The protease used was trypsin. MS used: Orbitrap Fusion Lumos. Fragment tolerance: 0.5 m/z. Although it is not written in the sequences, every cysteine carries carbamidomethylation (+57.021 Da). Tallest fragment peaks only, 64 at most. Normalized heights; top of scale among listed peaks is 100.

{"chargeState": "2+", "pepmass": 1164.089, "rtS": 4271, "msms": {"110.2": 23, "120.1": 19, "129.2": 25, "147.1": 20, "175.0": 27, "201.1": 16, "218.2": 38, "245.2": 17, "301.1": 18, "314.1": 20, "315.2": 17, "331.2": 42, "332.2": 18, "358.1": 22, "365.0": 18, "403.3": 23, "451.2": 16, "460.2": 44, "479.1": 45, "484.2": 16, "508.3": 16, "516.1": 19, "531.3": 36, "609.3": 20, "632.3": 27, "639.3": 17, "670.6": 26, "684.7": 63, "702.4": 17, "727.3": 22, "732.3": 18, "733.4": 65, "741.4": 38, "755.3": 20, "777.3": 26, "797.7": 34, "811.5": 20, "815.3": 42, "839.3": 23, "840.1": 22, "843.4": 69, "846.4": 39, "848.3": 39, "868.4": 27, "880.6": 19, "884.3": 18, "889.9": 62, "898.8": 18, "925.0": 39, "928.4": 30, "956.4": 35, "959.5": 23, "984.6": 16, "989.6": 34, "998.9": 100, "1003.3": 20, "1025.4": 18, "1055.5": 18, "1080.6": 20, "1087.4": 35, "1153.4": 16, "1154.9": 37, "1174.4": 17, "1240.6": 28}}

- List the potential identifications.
  1. FSDEIGGHLMSGHIITTAEIAK: very strong, 99%

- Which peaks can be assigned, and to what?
  - 147.1: y1+
- 218.2: y2+
- 331.2: y3+
- 460.2: y4+
- 531.3: y5+
- 632.3: y6+
- 733.4: y7+
- 846.4: y8+
- 959.5: y9+
- 1240.6: y12+
- 811.5: y15++
- 868.4: y17++
- 925.0: y18++
- 989.6: y19++
- 479.1: b4+
- 843.4: b8+
- 956.4: b9+
- 1087.4: b10+
- 1174.4: b11+
- 684.7: b13++
- 741.4: b14++
- 848.3: b16++
- 998.9: b19++
- 1055.5: b20++
- 201.1: y2-NH3+
- 314.1: y3-NH3+
- 451.2: a4+
- 815.3: a8+
- 928.4: a9+
- 1154.9: prec-H2O++
- 110.2: imm H

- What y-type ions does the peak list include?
  y1, y2, y3, y4, y5, y6, y7, y8, y9, y12, y15, y17, y18 and y19.

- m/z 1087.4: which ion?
  That peak, m/z 1087.4, is b10+: the first 10 residues (FSDEIGGHLM), charge 1+.

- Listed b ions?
  b4, b8, b9, b10, b11, b13, b14, b16, b19 and b20.

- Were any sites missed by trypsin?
  There are none.